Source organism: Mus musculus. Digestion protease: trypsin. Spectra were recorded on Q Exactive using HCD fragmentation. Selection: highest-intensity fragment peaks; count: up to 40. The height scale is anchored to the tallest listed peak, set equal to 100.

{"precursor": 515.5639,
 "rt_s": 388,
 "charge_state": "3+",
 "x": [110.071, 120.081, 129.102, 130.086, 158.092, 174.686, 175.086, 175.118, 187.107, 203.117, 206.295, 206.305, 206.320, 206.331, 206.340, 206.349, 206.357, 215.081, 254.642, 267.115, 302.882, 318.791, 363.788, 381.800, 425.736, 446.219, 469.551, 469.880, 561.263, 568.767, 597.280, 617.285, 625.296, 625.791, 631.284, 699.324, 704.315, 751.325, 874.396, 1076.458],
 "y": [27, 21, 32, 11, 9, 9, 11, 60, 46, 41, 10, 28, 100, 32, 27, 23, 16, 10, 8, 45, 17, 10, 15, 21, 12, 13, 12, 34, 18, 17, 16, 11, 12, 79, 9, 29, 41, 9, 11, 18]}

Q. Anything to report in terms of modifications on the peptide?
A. Yes. Reportable: oxidation on M1 and deamidation on N14.

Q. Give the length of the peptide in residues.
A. Residues: 15.

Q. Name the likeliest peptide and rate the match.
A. M(ox)FGGSGTSSRPSSN(deam)R 98%

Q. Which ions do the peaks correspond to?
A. 175.118 (y1); 561.263 (y5); 446.219 (y8²⁺); 568.767 (y11²⁺); 597.280 (y12²⁺); 625.791 (y13²⁺); 699.324 (y14²⁺); 158.092 (y1-NH3); 874.396 (y8-NH3); 267.115 (a2); 120.081 (immonium F)